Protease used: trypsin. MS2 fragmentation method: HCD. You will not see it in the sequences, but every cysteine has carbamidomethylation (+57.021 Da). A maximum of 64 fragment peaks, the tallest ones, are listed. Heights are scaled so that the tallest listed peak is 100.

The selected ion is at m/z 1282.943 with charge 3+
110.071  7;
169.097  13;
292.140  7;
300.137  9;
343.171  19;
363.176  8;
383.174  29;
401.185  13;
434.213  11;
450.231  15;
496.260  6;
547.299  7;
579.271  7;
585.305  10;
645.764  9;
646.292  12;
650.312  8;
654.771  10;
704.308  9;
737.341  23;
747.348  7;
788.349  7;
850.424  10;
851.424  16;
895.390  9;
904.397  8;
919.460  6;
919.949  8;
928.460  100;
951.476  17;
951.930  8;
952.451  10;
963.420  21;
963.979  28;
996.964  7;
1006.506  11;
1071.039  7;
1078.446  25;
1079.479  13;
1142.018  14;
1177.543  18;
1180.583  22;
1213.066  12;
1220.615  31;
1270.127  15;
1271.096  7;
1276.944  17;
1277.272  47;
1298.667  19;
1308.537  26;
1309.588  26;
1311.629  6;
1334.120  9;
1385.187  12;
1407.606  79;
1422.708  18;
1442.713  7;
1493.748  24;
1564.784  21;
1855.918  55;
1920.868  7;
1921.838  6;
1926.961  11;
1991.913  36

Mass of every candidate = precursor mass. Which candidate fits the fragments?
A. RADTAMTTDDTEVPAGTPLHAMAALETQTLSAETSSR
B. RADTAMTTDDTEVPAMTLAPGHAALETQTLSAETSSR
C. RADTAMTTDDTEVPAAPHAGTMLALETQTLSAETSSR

Answer B: RADTAMTTDDTEVPAMTLAPGHAALETQTLSAETSSR. Looking at matched b and y ions, we get 29 for A, 36 for B and 27 for C.

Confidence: 99%
Fragment annotation:
450.231 → y4
579.271 → y5
650.312 → y6
737.341 → y7
850.424 → y8
951.476 → y9
1180.583 → y11
1422.708 → y13
1493.748 → y14
1564.784 → y15
851.424 → y16²⁺
1855.918 → y18
928.460 → y18²⁺
1926.961 → y19
963.979 → y19²⁺
1071.039 → y21²⁺
1220.615 → y24²⁺
1385.187 → y27²⁺
1442.713 → y28²⁺
343.171 → b3
646.292 → b6
747.348 → b7
963.420 → b9
1078.446 → b10
1308.537 → b12
654.771 → b12²⁺
1407.606 → b13
704.308 → b13²⁺
788.349 → b15²⁺
904.397 → b17²⁺
1920.868 → b18
1991.913 → b19
1142.018 → b22²⁺
1177.543 → b23²⁺
1213.066 → b24²⁺
1334.120 → b26²⁺
919.460 → y18-H2O²⁺
919.949 → y18-NH3²⁺
645.764 → b12-H2O²⁺
895.390 → b17-H2O²⁺
951.930 → b18-H2O²⁺
1276.944 → precursor-H2O³⁺
1277.272 → precursor-NH3³⁺
169.097 → PA internal
292.140 → PGH internal
300.137 → PAM internal
363.176 → APGH internal
401.185 → PAMT internal
434.213 → PGHAA internal
547.299 → PGHAAL internal
585.305 → PAMTLA internal
110.071 → immonium H